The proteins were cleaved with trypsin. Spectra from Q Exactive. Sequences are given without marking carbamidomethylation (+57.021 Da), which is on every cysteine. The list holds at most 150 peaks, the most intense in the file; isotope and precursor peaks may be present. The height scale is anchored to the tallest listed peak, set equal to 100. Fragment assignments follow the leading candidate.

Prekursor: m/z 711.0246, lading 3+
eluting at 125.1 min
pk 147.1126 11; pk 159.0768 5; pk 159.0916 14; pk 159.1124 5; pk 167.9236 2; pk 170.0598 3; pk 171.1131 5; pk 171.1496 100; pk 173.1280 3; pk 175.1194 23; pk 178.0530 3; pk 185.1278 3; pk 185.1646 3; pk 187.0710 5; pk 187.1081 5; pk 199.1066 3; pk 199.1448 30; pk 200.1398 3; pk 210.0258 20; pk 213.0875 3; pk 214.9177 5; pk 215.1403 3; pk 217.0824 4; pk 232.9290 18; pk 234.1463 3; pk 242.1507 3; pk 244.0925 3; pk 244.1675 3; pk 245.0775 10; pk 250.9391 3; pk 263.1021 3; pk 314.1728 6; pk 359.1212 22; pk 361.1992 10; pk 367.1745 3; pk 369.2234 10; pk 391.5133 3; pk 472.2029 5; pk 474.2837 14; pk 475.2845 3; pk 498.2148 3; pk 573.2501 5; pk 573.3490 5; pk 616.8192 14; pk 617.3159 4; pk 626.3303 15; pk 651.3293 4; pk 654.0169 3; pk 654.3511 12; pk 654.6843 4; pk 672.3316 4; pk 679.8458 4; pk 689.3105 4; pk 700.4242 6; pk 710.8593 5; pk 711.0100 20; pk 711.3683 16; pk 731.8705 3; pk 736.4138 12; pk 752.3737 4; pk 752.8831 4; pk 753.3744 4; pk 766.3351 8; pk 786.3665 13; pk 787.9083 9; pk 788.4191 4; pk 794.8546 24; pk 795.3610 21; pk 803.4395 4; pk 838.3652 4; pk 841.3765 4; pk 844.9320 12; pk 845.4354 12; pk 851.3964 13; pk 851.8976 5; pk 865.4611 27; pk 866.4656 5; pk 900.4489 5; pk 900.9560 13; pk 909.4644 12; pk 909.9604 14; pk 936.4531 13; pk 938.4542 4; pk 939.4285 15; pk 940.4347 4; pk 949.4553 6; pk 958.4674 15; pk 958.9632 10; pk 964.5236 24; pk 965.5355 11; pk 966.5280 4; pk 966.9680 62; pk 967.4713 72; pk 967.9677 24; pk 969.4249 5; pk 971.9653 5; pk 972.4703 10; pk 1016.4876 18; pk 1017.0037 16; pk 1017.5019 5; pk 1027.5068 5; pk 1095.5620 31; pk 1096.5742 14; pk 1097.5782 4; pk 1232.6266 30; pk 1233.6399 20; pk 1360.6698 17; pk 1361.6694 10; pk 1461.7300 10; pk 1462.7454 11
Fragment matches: imm W = 159.0916, a2 = 171.1496, y1 = 175.1194, b2 = 199.1448, int. LT = 215.1403, int. DE-CO = 217.0824, int. EN = 244.0925, int. DE = 245.0775, b3 = 314.1728, int. DEN = 359.1212, y2 = 361.1992, int. TQH = 367.1745, int. DENL = 472.2029, y3 = 474.2837, y3 isotope = 475.2845, int. TQHM = 498.2148, y4 = 573.3490, y9²⁺ = 616.8192, y9²⁺ isotope = 617.3159, y10-NH3²⁺ = 672.3316, y5 = 736.4138, b7-H2O = 753.3744, y12²⁺ = 787.9083, y13²⁺ = 844.9320, y13²⁺ isotope = 845.4354, y6 = 865.4611, y6 isotope = 866.4656, y14-H2O²⁺ = 900.4489, y14-NH3²⁺ = 900.9560, y14²⁺ = 909.4644, y14²⁺ isotope = 909.9604, y15-NH3²⁺ = 958.4674, y15-NH3²⁺ isotope = 958.9632, y7 = 964.5236, y7 isotope = 965.5355, y15²⁺ = 966.9680, y15²⁺ isotope = 967.4713, y15²⁺ 2nd isotope = 967.9677, y16²⁺ = 1016.4876, y8 = 1095.5620, y8 isotope = 1096.5742, y8 2nd isotope = 1097.5782, y9 = 1232.6266, y9 isotope = 1233.6399, y10 = 1360.6698, y10 isotope = 1361.6694, y11 = 1461.7300, y11 isotope = 1462.7454
Proposed sequence: VVDENLTQHMVEYVLWR
P(correct): 99%
Chemical formula: C96H147N25O28S | Monoisotopic mass: 2130.0568 Da | Intensity explained: 65% | Bonds covered: 16 of 16 | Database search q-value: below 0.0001 | Precursor neutral mass: 2130.052 Da